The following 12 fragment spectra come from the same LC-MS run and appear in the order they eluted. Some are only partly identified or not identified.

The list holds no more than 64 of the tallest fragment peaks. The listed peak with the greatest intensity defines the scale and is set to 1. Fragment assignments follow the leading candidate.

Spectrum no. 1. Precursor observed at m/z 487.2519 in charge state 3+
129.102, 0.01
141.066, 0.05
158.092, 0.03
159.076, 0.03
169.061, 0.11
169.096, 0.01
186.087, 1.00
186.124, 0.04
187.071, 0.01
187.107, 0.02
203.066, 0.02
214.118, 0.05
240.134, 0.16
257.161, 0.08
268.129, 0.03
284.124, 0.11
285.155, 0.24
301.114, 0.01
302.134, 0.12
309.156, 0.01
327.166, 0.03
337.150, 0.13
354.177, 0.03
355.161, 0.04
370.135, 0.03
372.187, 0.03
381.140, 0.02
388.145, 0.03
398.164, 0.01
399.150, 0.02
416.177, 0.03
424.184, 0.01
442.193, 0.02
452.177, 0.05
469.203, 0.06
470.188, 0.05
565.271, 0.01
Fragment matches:
b_2: 187.071
b_3: 301.114
y_1-H2O: 129.102
b_2-H2O: 169.061
a_2: 159.076
Peptide: DANADNAELSLAKK
Probability: 0.60
Other candidates: another sequence or form 0.40

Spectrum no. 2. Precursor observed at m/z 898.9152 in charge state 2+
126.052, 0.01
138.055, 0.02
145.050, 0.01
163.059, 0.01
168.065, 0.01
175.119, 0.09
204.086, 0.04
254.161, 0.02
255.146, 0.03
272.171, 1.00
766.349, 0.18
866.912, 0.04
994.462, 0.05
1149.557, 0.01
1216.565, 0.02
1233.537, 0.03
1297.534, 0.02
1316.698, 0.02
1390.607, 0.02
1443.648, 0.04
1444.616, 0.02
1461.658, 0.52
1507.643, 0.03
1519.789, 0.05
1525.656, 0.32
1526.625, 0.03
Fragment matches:
y_1: 175.119
y_2: 272.171
b_10: 1297.534
b_12: 1525.656
y_2-H2O: 254.161
y_2-NH3: 255.146
b_12-CH4SO: 1461.658
b_12-H2O: 1507.643
precursor-CH4SO(2+): 866.912
Peptide: (ac)-M(ox)NIDLDHREDLDPR
Probability: 0.60
Other candidates: another sequence or form 0.40

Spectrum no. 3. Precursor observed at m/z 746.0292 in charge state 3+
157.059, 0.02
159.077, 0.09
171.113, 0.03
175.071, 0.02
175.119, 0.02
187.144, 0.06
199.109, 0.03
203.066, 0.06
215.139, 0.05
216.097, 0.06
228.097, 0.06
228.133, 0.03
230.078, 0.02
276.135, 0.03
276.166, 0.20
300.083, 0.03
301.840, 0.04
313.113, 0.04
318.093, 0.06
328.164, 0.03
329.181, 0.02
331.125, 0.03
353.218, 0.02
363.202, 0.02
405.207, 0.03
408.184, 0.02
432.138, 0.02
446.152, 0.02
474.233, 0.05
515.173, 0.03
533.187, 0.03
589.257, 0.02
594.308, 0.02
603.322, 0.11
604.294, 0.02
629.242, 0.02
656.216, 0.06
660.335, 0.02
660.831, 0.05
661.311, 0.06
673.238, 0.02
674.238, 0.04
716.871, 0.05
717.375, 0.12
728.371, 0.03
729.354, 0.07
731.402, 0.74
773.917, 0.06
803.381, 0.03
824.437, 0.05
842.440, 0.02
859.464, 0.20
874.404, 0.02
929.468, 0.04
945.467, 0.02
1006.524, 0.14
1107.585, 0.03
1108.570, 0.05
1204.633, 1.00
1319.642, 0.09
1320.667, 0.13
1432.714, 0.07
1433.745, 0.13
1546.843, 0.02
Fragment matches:
y_1: 175.119
y_2: 276.166
y_3: 405.207
y_6: 731.402
y_7: 859.464
y_8: 1006.524
y_9: 1107.585
y_10: 1204.633
y_11: 1319.642
y_11(2+): 660.335
y_12(2+): 716.871
b_2: 159.077
y_7-NH3: 842.440
y_10-NH3(2+): 594.308
y_16-H2O(2+): 929.468
b_3-H2O: 228.097
b_7-H2O: 673.238
b_7-NH3: 674.238
int SS-H2O: 157.059
int PT-CO: 171.113
int SS: 175.071
int TI-CO: 187.144
int PT: 199.109
int SD: 203.066
int TI: 215.139
int NT: 216.097
int DN: 230.078
int FQ: 276.135
int SDD-H2O: 300.083
int DNT-H2O: 313.113
int SDD: 318.093
int NTI: 329.181
int DNT: 331.125
int SDDN: 432.138
int DDNT: 446.152
int PTFQ: 474.233
Peptide: ASSDDNTILDPTFQPTKETR
Probability: 0.99
Other candidates: none
Calculated mass: 2235.0655 Da | Precursor error: +0.1 ppm

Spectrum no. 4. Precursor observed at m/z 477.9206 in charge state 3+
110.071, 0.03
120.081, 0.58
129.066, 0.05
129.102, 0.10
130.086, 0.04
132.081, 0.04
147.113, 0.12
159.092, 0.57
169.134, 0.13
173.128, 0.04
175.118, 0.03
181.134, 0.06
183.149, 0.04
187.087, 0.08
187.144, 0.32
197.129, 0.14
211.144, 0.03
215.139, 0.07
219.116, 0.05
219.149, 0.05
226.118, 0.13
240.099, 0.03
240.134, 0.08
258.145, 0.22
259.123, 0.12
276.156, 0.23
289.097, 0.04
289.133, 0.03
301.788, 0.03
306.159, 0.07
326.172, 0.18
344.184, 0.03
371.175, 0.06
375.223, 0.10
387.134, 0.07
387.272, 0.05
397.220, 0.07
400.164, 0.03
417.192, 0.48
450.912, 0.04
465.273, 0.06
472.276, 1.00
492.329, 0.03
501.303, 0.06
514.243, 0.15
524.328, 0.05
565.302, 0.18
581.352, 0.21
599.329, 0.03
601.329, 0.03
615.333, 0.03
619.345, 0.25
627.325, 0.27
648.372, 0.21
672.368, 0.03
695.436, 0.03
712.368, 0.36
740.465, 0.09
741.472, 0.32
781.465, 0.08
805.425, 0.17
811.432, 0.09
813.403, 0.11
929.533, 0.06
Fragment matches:
y_1: 147.113
y_2: 276.156
y_3: 375.223
y_4: 472.276
y_5: 619.345
y_6: 805.425
b_3: 417.192
b_4: 514.243
b_5: 627.325
b_6: 813.403
y_1-H2O: 129.102
y_1-NH3: 130.086
y_2-H2O: 258.145
y_5-H2O: 601.329
b_2-NH3: 240.134
b_2-H2O(2+): 120.081
b_3-NH3: 400.164
a_5: 599.329
int PV-CO: 169.134
int PL-CO: 183.149
int PV: 197.129
int PL: 211.144
int QC(cam): 289.097
int PVE: 326.172
int C(cam)PL: 371.175
int PLW: 397.220
imm W: 159.092
Peptide: KQC(cam)PLWFPVEK
Probability: 0.99
Other candidates: none
Calculated mass: 1430.7380 Da | Precursor error: +1.3 ppm
Probably mixed in: EQM(ox)VFSIGHVLR, 3+, precursor 477.92. Ions: y_1 175.118, y_3 387.272, y_4 524.328, y_5 581.352, y_7 781.465

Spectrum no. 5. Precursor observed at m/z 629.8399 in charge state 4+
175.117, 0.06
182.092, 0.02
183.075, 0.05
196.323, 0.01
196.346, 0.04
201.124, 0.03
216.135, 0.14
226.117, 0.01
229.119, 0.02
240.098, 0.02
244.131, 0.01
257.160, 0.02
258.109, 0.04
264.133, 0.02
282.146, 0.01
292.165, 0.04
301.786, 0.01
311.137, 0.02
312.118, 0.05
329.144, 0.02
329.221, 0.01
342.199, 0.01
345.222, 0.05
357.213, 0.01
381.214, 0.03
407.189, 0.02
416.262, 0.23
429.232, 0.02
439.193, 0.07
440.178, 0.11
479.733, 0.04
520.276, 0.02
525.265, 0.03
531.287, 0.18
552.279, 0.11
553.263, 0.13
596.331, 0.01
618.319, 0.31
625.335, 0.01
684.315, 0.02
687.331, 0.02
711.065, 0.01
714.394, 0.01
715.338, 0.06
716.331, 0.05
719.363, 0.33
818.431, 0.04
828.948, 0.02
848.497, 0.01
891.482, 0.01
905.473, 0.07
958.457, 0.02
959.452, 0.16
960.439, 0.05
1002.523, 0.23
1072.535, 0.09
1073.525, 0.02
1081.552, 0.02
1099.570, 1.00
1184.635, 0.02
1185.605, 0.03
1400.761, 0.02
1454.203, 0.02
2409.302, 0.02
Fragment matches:
y_1: 175.117
y_3: 345.222
y_4: 416.262
y_5: 531.287
y_6: 618.319
y_7: 719.363
y_8: 818.431
y_9: 905.473
y_10: 1002.523
y_11: 1099.570
y_14(2+): 714.394
b_3: 329.144
y_2-NH3: 257.160
y_11-H2O: 1081.552
b_2-H2O: 182.092
b_2-NH3: 183.075
b_3-H2O: 311.137
b_3-NH3: 312.118
b_4-H2O: 439.193
b_4-NH3: 440.178
b_5-H2O: 552.279
b_5-NH3: 553.263
b_6-H2O: 715.338
b_6-NH3: 716.331
b_8-H2O: 958.457
b_8-NH3: 959.452
b_8-H2O(2+): 479.733
b_9-NH3: 1072.535
b_10-H2O: 1184.635
b_10-NH3: 1185.605
b_12-NH3: 1400.761
precursor-H2O(4+): 625.335
int IS: 201.124
int SK: 216.135
int DI: 229.119
int EQ-H2O: 240.098
int EQ: 258.109
int PPS-H2O: 264.133
int PPS: 282.146
int YK: 292.165
int DII: 342.199
int KDI: 357.213
int PPSV: 381.214
int YKD: 407.189
int DIIS: 429.232
int IYKD: 520.276
Peptide: QAEQIYKDIISKPPSVTSDAAVR
Probability: 0.99
Other candidates: none
Calculated mass: 2515.3282 Da | Precursor error: +0.9 ppm

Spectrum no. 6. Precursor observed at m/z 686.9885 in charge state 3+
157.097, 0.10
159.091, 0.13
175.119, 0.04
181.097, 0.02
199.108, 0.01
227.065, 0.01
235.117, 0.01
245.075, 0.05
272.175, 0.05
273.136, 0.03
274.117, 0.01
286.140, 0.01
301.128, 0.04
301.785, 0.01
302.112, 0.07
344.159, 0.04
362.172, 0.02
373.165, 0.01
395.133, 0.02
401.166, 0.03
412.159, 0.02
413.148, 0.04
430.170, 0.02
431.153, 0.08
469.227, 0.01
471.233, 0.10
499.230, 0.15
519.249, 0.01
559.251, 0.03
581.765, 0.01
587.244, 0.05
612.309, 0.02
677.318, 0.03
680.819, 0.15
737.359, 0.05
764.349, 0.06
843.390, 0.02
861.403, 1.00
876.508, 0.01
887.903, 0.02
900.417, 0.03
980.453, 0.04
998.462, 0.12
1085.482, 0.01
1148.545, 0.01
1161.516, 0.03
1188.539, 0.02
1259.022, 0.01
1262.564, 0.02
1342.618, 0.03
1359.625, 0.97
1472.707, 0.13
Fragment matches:
y_1: 175.119
y_5: 519.249
y_7: 677.318
y_8: 764.349
y_9: 861.403
y_10: 998.462
y_11: 1161.516
y_12: 1262.564
y_13: 1359.625
y_14: 1472.707
b_2: 157.097
b_3: 286.140
b_4: 401.166
b_5: 587.244
y_9-H2O: 843.390
y_10-H2O: 980.453
a_5: 559.251
int PT-H2O: 181.097
int PT: 199.108
int ED-H2O: 227.065
int HP: 235.117
int ED: 245.075
int YH-CO: 273.136
int DW-CO: 274.117
int YH: 301.128
int DW: 302.112
int PTY-H2O: 344.159
int PTY: 362.172
int EDW: 431.153
int PTYH: 499.230
imm W: 159.091
Peptide: GVEDWIPTYHPSGTSGAER
Probability: 0.99
Other candidates: none
Calculated mass: 2057.9443 Da | Precursor error: -0.3 ppm

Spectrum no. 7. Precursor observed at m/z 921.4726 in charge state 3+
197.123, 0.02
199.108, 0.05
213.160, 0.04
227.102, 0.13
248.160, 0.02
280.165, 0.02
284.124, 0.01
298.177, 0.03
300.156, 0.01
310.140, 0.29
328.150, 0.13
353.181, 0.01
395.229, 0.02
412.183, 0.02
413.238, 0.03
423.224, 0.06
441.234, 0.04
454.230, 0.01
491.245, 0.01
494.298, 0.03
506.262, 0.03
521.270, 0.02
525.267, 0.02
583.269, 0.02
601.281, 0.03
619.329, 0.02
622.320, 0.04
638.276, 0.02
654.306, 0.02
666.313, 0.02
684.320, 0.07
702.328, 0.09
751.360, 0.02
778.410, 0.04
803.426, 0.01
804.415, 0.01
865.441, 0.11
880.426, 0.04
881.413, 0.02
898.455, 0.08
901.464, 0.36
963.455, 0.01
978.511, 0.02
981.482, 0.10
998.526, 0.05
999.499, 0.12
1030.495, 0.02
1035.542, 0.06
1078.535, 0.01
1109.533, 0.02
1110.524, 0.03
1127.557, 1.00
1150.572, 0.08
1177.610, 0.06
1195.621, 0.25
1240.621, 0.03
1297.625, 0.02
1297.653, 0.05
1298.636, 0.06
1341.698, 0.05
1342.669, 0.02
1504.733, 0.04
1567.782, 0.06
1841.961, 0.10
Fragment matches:
y_2: 248.160
y_5: 619.329
y_7: 804.415
y_8: 901.464
y_9: 1030.495
y_10: 1127.557
y_12: 1341.698
y_14: 1567.782
b_6: 601.281
b_7: 702.328
b_9: 898.455
b_10: 999.499
b_12: 1195.621
y_10-H2O: 1109.533
y_10-NH3: 1110.524
b_4-H2O: 353.181
b_5-H2O: 454.230
b_6-H2O: 583.269
b_7-H2O: 684.320
b_10-H2O: 981.482
b_11-H2O: 1078.535
b_12-H2O: 1177.610
b_15-H2O: 1504.733
int TP: 199.108
int PE: 227.102
int TPV-H2O: 280.165
int TPV: 298.177
int ETP-H2O: 310.140
int ETP: 328.150
int PVTP: 395.229
int EPAN: 412.183
int PVPE: 423.224
int PETI: 441.234
int PVTPV: 494.298
int PANEI: 525.267
int PEPANE: 638.276
int PANEIE: 654.306
Peptide: SPSVTETPVTPVPETIPEPANEIETK
Probability: 0.99
Other candidates: none
Calculated mass: 2761.3909 Da | Precursor error: +1.8 ppm

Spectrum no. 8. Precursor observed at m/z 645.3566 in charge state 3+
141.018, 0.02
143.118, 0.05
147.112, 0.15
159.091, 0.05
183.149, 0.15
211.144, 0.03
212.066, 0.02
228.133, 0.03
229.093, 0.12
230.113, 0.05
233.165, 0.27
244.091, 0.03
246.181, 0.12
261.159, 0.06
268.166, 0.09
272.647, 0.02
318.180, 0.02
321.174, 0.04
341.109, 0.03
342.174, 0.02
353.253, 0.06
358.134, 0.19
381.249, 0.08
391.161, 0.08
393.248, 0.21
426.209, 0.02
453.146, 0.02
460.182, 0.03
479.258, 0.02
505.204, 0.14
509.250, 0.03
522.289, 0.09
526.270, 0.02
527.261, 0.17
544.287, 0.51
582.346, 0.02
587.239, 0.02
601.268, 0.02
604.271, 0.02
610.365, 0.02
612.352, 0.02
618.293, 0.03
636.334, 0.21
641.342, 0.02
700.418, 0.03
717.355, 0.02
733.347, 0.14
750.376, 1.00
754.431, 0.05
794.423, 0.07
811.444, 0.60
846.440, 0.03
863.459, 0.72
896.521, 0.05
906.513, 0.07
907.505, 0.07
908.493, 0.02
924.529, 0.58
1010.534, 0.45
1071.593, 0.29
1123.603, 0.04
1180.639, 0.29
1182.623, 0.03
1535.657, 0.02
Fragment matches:
y_1: 147.112
y_2: 246.181
y_3: 393.248
y_4: 522.289
y_5: 636.334
y_6: 750.376
y_7: 863.459
y_8: 1010.534
y_9: 1123.603
y_10: 1180.639
b_4: 544.287
b_4(2+): 272.647
b_5: 641.342
b_5(2+): 321.174
b_6: 754.431
b_7: 811.444
b_8: 924.529
b_9: 1071.593
y_6-NH3: 733.347
y_7-NH3: 846.440
b_4-H2O: 526.270
b_4-NH3: 527.261
b_7-NH3: 794.423
b_8-H2O: 906.513
b_8-NH3: 907.505
int PL-CO: 183.149
int PL: 211.144
int IN: 228.133
int NN: 229.093
int TQ: 230.113
int LF-CO: 233.165
int NE: 244.091
int LF: 261.159
int PLG: 268.166
int GLF: 318.180
int INN: 342.174
int NNE: 358.134
int PLGL: 381.249
int NEF: 391.161
int NNEF: 505.204
imm W: 159.091
Peptide: KWTQPLGLFINNEFVK
Probability: 0.99
Other candidates: none
Calculated mass: 1933.0462 Da | Precursor error: +0.9 ppm

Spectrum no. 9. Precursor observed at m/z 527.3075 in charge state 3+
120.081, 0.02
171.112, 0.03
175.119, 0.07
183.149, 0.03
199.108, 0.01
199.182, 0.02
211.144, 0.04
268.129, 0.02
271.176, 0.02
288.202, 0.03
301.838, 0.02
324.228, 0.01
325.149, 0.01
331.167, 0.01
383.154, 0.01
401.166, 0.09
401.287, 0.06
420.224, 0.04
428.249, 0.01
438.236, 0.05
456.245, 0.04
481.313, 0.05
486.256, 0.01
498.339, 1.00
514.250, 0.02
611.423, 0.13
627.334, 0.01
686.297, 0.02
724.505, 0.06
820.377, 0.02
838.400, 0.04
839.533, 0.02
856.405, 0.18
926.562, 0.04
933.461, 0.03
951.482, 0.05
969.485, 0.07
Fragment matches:
y_1: 175.119
y_2: 288.202
y_3: 401.287
y_4: 498.339
y_5: 611.423
y_6: 724.505
y_7: 839.533
y_8: 926.562
b_2: 171.112
b_5: 456.245
b_9: 856.405
b_10: 969.485
y_2-NH3: 271.176
y_4-NH3: 481.313
b_5-H2O: 438.236
b_9-H2O: 838.400
b_10-H2O: 951.482
a_5: 428.249
int LP-CO: 183.149
int TP: 199.108
int LP: 211.144
int LLP: 324.228
int PTSD: 401.166
int PTSDL: 514.250
int PTSDLL: 627.334
Peptide: IGPSTPTSDLLPLLR
Probability: 0.99
Other candidates: none
Calculated mass: 1578.8981 Da | Precursor error: +1.6 ppm

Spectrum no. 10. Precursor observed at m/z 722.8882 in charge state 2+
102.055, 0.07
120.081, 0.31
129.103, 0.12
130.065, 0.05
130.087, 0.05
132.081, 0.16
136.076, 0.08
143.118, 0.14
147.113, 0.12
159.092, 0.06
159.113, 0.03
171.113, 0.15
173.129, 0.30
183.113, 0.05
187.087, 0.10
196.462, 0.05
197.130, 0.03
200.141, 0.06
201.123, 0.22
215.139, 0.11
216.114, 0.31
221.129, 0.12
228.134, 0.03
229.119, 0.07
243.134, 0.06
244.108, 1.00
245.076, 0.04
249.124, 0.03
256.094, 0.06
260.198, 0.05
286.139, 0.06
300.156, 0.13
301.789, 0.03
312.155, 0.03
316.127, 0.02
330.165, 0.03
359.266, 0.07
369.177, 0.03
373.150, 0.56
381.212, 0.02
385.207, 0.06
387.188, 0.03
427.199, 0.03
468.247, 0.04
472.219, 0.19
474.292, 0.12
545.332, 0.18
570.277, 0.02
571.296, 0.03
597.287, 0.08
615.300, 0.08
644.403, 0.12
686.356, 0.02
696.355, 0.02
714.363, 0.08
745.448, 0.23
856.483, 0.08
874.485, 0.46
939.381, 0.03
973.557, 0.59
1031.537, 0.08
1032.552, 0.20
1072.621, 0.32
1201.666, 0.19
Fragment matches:
y_1: 147.113
y_2: 260.198
y_3: 359.266
y_4: 474.292
y_5: 545.332
y_6: 644.403
y_7: 745.448
y_8: 874.485
y_9: 973.557
y_10: 1072.621
y_11: 1201.666
b_2: 244.108
b_3: 373.150
b_4: 472.219
b_5: 571.296
y_1-H2O: 129.103
y_1-NH3: 130.087
y_8-H2O: 856.483
a_2: 216.114
precursor-NH3(2+): 714.363
int VA-CO: 143.118
int VA: 171.113
int TV-CO: 173.129
int TV-H2O: 183.113
int TV: 201.123
int EV: 229.119
int VAD: 286.139
int VET-H2O: 312.155
int WE: 316.127
int VET: 330.165
int VADV: 385.207
int TVAD: 387.188
imm E: 102.055
imm W: 159.092
Peptide: GWEVVETVADVIK
Probability: 0.99
Other candidates: none
Calculated mass: 1443.7609 Da | Precursor error: +0.6 ppm

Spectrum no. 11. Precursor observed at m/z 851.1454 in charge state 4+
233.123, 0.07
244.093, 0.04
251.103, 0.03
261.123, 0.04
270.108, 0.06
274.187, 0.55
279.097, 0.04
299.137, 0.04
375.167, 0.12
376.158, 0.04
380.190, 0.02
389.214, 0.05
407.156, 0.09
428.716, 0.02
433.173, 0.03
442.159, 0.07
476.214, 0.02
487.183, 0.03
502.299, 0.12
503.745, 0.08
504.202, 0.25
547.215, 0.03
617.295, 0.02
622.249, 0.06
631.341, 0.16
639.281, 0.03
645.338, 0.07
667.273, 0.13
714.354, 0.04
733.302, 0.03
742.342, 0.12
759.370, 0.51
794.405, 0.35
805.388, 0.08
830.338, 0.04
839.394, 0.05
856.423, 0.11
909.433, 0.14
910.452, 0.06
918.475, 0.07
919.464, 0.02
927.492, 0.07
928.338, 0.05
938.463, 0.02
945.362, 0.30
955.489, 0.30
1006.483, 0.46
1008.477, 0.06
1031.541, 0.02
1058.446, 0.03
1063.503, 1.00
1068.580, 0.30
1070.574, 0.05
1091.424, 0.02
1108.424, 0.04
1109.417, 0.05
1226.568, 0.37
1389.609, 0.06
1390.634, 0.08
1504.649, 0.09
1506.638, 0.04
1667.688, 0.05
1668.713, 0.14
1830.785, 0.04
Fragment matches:
y_2: 274.187
y_3: 389.214
y_4: 502.299
y_5: 631.341
y_6: 794.405
y_7: 909.433
y_8: 1006.483
y_8(2+): 503.745
y_9: 1063.503
y_10: 1226.568
y_12: 1504.649
y_14: 1830.785
b_7: 759.370
b_8: 856.423
b_9: 955.489
b_10: 1068.580
b_7-NH3: 742.342
b_8-NH3: 839.394
b_9-NH3: 938.463
a_9: 927.492
int NE: 244.093
int YD-CO: 251.103
int PY: 261.123
int GPD: 270.108
int YD: 279.097
int PYN: 375.167
int YNE: 407.156
int GVEM(ox): 433.173
int YYD: 442.159
int PYNEY: 667.273
int PDYELD: 733.302
int PYNEYY: 830.338
Peptide: LVGVEM(ox)NPVLPYNEYYDYYGPDYELDVR
Probability: 0.99
Other candidates: none
Calculated mass: 3400.5486 Da | Precursor error: +1.2 ppm

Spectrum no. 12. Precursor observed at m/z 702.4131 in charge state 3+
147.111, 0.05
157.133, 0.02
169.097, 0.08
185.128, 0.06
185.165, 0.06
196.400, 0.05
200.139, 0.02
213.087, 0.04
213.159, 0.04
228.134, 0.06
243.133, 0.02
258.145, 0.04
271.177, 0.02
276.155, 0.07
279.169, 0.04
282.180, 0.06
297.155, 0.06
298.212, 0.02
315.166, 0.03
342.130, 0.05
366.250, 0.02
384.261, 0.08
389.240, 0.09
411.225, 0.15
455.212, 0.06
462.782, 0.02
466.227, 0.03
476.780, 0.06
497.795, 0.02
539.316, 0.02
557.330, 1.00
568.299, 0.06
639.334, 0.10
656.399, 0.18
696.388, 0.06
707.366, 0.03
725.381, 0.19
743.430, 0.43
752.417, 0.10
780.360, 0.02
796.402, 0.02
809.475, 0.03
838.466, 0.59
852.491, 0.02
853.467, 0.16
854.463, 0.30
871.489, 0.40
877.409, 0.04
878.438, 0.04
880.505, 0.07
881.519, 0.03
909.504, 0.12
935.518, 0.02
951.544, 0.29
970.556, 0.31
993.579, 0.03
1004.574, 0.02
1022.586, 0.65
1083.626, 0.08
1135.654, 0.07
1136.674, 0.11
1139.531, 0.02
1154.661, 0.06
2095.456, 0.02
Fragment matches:
y_1: 147.111
y_2: 276.155
y_3: 389.240
y_5: 557.330
y_5(2+): 279.169
y_6: 656.399
y_7: 743.430
y_8: 871.489
y_9: 970.556
b_3: 271.177
b_4: 384.261
b_7: 725.381
b_8: 838.466
b_9: 951.544
b_10: 1022.586
y_2-H2O: 258.145
y_5-H2O: 539.316
y_8-H2O: 853.467
y_8-NH3: 854.463
y_9-H2O(2+): 476.780
y_11-H2O: 1136.674
y_16-H2O(2+): 852.491
b_4-H2O: 366.250
b_7-H2O: 707.366
b_8-NH3(2+): 411.225
b_10-H2O: 1004.574
int LA-CO: 157.133
int PA: 169.097
int LA: 185.128
int LV-CO: 185.165
int AK: 200.139
int PD: 213.087
int LV: 213.159
int VQ: 228.134
int EL: 243.133
int PAL: 282.180
int VQS-H2O: 297.155
int LLA: 298.212
int VQS: 315.166
int PDE: 342.130
int LPDE: 455.212
int PDELL: 568.299
int PDELLA: 639.334
Peptide: AAKLPDELLALVQSVPALEK
Probability: 0.99
Other candidates: none
Calculated mass: 2104.2144 Da | Precursor error: +1.5 ppm

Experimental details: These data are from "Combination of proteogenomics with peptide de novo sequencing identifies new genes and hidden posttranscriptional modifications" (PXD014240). Derived from Sordaria macrospora. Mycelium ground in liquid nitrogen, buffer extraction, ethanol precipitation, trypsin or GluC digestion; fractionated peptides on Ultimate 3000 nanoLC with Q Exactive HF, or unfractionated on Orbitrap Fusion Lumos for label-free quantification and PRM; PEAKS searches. Recorded for this sample: strain: R19027 (wild type); genotype: wild type; genome: PRJNA391581; material: mycelium; time: 7 days; medium: BMM liquid medium; method: trypsin digestion, pH 8. The proteins were cleaved with trypsin.